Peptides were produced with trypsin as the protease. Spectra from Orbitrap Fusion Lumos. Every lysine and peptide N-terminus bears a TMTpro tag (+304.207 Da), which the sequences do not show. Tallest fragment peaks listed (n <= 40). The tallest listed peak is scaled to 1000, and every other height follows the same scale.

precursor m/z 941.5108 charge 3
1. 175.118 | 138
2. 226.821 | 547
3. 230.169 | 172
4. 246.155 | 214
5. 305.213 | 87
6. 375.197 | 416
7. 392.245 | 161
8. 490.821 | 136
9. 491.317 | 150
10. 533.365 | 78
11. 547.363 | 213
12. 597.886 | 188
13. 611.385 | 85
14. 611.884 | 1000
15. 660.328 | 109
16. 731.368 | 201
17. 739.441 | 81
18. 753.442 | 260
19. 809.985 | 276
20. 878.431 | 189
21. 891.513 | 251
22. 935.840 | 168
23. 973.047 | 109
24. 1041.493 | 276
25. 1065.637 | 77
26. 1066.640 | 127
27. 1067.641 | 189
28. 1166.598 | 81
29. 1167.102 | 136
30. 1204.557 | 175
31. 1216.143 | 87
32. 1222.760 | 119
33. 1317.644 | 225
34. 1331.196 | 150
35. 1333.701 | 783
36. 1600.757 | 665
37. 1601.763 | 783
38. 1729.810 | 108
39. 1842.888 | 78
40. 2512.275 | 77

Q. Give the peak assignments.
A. 175.118 is y1, 246.155 is y2, 375.197 is y3, 660.328 is y6, 731.368 is y7, 878.431 is y8, 1041.493 is y9, 1204.557 is y10, 1317.644 is y11, 1600.757 is y14, 1729.810 is y15, 1842.888 is y16, 1166.598 is y18++, 1216.143 is y19++, 392.245 is b1, 491.317 is b2, 490.821 is b4++, 547.363 is b5++, 1222.760 is b6, 611.884 is b6++, 753.442 is b9++, 809.985 is b10++, 891.513 is b11++, 973.047 is b12++, 935.840 is precursor-NH3+++, 305.213 is whole tag, 1167.102 is y18++ isotope, 1601.763 is y14 isotope

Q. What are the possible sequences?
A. SVGKLEPGELYYFAGIDEAR (confidence 0.99)

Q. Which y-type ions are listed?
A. y1, y2, y3, y6, y7, y8, y9, y10, y11, y14, y15, y16, y18 and y19.

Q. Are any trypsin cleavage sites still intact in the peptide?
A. After K4; 1 in total.

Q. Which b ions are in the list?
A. b1, b2, b4, b5, b6, b9, b10, b11 and b12.